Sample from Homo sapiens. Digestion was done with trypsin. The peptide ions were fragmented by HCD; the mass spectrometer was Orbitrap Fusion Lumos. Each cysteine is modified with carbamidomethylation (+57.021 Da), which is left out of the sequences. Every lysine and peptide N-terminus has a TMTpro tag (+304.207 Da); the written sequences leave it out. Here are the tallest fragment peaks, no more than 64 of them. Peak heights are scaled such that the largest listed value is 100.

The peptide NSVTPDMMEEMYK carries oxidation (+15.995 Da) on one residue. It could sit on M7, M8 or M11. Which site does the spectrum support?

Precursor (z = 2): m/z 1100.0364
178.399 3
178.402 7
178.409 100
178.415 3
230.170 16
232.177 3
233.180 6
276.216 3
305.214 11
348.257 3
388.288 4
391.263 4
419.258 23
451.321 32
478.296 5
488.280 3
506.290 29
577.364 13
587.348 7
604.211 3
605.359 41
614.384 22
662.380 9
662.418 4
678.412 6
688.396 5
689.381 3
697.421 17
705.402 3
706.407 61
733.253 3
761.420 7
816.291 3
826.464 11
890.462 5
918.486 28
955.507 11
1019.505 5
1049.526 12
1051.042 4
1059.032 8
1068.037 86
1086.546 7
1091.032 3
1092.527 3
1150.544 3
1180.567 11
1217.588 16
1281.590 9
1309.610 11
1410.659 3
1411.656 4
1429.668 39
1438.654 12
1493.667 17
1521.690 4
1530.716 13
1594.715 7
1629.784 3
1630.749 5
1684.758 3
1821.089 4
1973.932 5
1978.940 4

site: M11 | peptide: NSVTPDMMEEM(ox)YK. The assignment to M11 agrees with b8 at 1180.567, b9 at 1309.610 and b10 at 1438.654, while the assignment to M8 does not. The evidence from b7 at 1049.526, b9 at 1309.610 and b10 at 1438.654 fits M11 and not M7.

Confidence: 99%
Assignments:
  305.21 cleaved tag
  391.26 a1
  419.26 b1
  451.32 y1
  478.30 a2
  488.28 b2-H2O
  506.29 b2
  577.36 a3
  587.35 b3-H2O
  604.21 int. PDMME
  605.36 b3
  614.38 y2
  678.41 a4
  688.40 b4-H2O
  689.38 b4-NH3
  697.42 y3-CH4SO
  706.41 b4
  733.25 int. PDMMEE
  761.42 y3
  826.46 y4-CH4SO
  890.46 y4
  918.49 b6
  955.51 y5-CH4SO
  1019.51 y5
  1049.53 b7
  1068.04 p-CH4SO^2
  1086.55 y6-CH4SO
  1091.03 p-H2O^2
  1150.54 y6
  1180.57 b8
  1217.59 y7-CH4SO
  1281.59 y7
  1309.61 b9
  1410.66 a10
  1411.66 a10 isotope
  1429.67 y9-CH4SO
  1438.65 b10
  1493.67 y9
  1521.69 b11-CH4SO
  1530.72 y10-CH4SO
  1594.72 y10
  1629.78 y11-CH4SO
  1684.76 b12-CH4SO